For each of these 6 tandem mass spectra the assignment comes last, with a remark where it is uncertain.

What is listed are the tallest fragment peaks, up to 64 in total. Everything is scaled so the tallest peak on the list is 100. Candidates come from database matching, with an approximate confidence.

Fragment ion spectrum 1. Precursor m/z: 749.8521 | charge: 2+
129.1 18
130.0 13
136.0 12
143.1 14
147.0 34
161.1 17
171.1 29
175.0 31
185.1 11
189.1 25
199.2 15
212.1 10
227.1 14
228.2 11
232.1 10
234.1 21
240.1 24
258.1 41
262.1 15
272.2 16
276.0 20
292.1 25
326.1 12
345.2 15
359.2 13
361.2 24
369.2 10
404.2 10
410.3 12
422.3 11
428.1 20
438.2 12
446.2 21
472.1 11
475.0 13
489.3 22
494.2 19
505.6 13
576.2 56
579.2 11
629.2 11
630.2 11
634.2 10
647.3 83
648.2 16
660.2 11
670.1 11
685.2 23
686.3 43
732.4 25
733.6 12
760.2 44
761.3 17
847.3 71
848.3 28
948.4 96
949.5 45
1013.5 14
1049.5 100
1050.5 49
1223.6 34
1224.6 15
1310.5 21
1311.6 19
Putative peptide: unknown

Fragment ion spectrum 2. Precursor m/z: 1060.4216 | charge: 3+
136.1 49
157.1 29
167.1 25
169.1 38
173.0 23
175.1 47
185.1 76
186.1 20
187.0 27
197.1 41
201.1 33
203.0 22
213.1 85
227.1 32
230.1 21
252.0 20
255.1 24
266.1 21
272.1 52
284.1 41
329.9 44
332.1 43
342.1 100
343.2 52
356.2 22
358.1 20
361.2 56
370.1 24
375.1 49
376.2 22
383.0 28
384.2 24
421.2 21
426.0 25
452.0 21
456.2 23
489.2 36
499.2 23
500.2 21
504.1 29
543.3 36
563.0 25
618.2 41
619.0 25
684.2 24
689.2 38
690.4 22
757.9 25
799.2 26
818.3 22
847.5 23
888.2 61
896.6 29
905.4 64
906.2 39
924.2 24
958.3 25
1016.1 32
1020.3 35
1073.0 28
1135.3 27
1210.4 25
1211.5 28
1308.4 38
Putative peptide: no reliable match

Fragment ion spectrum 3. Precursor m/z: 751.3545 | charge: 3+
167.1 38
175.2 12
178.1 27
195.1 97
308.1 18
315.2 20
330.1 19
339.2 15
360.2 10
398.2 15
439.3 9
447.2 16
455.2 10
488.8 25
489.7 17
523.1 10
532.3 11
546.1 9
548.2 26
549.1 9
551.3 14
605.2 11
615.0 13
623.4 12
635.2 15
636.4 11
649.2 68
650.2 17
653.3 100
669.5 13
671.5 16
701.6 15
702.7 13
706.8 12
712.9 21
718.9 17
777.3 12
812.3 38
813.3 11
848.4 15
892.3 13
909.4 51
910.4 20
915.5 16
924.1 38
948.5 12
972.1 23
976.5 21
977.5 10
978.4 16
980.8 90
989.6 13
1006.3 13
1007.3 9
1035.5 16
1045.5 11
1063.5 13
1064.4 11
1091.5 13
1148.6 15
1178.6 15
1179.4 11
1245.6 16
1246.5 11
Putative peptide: GHLSRPEAQSLS(ph)PYTTSANR (confidence 99%)
Intensity explained: 61%
Fragment matches: [(195.1, "b2"), (980.8, "y18-H3PO4++"), (649.2, "y6"), (909.4, "y8"), (924.1, "y17-H3PO4++"), (812.3, "y7"), (167.1, "a2"), (548.2, "y5"), (488.8, "b9++"), (976.5, "b9"), (910.4, "y8 isotope"), (308.1, "b3"), (650.2, "y6 isotope"), (718.9, "prec-H3PO4+++"), (1245.6, "b12-H3PO4"), (978.4, "y9-H3PO4"), (447.2, "y4"), (1178.6, "y11-H3PO4"), (848.4, "b8"), (551.3, "b5"), (1091.5, "y10-H3PO4"), (1063.5, "b10"), (777.3, "b7"), (623.4, "b12-H3PO4++"), (175.2, "y1"), (813.3, "y7 isotope"), (1246.5, "b12-H3PO4 isotope"), (1064.4, "b10 isotope"), (1179.4, "y11-H3PO4 isotope"), (532.3, "b10++"), (977.5, "b9 isotope"), (360.2, "y3"), (455.2, "y8++"), (549.1, "y5 isotope")]

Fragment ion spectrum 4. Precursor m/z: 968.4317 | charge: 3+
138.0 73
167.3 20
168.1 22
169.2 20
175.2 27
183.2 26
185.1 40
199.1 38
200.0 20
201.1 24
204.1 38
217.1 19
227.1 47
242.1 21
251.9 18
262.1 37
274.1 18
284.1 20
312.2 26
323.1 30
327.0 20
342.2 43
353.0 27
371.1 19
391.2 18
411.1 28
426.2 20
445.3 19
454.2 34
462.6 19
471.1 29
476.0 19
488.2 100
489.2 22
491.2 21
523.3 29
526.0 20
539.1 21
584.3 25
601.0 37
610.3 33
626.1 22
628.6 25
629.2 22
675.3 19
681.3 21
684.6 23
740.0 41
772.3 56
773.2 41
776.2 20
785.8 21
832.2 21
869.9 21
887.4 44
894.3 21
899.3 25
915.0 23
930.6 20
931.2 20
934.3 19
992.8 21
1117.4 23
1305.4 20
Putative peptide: none found

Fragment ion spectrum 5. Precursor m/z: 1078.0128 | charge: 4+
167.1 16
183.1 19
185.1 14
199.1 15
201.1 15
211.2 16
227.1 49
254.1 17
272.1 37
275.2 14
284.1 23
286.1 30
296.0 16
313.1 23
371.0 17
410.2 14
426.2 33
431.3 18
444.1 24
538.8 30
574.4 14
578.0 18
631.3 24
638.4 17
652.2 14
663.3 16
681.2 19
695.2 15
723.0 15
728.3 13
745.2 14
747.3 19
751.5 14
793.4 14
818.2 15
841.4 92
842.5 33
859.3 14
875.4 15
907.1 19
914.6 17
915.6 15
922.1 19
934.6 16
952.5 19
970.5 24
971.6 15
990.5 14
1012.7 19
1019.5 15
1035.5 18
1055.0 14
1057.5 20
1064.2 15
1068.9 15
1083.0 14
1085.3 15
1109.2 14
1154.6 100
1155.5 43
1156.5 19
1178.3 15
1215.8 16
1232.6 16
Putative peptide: not identified

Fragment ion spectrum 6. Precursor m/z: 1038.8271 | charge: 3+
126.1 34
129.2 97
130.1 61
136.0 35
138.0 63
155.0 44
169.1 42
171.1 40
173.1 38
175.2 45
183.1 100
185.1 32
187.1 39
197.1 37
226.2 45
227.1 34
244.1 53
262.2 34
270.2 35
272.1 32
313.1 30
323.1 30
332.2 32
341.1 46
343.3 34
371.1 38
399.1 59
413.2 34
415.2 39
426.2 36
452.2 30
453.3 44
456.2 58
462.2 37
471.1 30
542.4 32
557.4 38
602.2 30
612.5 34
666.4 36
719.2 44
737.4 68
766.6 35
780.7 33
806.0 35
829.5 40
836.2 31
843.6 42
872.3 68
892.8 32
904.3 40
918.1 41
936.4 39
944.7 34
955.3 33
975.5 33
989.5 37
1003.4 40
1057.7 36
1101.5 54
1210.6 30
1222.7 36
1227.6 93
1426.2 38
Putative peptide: no peptide assigned

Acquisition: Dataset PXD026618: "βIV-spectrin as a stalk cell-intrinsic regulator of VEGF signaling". The sample was sourced from Mus musculus. The mass spectrometer used for acquisition was Orbitrap Fusion Lumos. Expect fragment mass errors of up to 0.5 m/z.